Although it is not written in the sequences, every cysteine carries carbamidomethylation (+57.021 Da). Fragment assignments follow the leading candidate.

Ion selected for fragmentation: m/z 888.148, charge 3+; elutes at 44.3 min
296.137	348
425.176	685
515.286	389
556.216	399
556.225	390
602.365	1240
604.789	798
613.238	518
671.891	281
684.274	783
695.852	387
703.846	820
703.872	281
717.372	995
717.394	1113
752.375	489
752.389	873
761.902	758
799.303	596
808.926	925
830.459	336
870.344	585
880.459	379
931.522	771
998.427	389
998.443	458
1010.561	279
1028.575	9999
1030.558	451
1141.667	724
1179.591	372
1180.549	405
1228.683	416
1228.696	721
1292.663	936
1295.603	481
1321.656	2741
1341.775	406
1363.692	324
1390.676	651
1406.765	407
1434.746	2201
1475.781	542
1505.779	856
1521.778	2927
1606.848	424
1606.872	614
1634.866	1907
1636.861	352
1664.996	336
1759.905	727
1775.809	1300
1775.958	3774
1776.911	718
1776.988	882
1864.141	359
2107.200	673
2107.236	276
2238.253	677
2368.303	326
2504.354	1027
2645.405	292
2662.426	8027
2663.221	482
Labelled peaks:
296.14 b3
425.18 b4
556.22 b5
602.37 y5
604.79 b12²⁺
613.24 b6
684.27 b7
717.39 y6
752.39 b15-H2O²⁺
799.30 b8
808.93 b16-H2O²⁺
830.46 y7
870.34 b9
931.52 y8
998.44 b10
1010.56 y9-H2O
1028.58 y9
1141.67 y10
1228.68 y11
1321.66 b13
1341.78 y12
1434.75 b14
1521.78 b15
1606.87 a16
1634.87 b16
1665.00 y15
1864.14 y17
2107.20 y20
2238.25 y21
2504.35 y23
2662.43 parent
Possible sequences: {"SAHEMGADAKPIIISIPTLN(+0.98)GKIER": "very high"}
Calculated monoisotopic mass: 2661.4160 Da; Explained intensity: 67%; Backbone bonds with an ion: 18 of 24; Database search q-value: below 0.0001; Protein: T9SS C-terminal target domain-containing protein (D1632_17445, A0A3M7L9E5); Protein positions: 61-85; Protein's organism: Chryseobacterium nematophagum; Precursor neutral mass: 2661.422 Da; Stretches of unproven order: S1-A2, P11-I12, G21-R25

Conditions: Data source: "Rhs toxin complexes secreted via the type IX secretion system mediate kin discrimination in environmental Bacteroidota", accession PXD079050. The sample originates from Chryseobacterium nematophagum. Proteins were cut into peptides with trypsin. MS used: timsTOF HT.